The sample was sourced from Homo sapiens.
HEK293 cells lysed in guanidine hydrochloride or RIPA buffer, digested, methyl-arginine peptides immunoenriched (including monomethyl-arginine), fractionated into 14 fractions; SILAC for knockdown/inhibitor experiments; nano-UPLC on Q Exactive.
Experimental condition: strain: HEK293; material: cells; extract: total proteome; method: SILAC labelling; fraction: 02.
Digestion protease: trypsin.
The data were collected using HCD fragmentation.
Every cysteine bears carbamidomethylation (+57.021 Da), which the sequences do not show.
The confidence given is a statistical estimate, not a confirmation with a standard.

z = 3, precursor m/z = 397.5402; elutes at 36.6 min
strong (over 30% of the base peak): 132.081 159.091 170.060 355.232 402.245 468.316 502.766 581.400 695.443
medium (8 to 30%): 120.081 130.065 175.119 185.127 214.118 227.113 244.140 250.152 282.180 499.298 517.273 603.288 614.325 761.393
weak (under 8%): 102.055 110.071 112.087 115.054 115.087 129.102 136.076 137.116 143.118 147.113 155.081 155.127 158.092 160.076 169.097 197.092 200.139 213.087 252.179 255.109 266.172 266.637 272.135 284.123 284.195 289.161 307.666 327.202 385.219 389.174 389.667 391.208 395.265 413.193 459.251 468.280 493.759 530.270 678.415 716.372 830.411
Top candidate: WSRFPDLNR [very strong, 99%]
Monoisotopic mass: 1189.5992 Da | Precursor error: -0.4 ppm | Bonds covered: 8 of 8 | Precursor neutral mass: 1189.599 Da
Explained peaks:
- imm R-NH3, 112.09
- imm F, 120.08
- y1-NH3, 158.09
- imm W, 159.09
- y1, 175.12
- y2-NH3, 272.14
- y2, 289.16
- y5++, 307.67
- y3-NH3, 385.22
- int SRF, 391.21
- y3, 402.25
- b3-NH3, 413.19
- y7++, 459.25
- y8-H2O++, 493.76
- y8++, 502.77
- y4, 517.27
- y5, 614.33
- y6, 761.39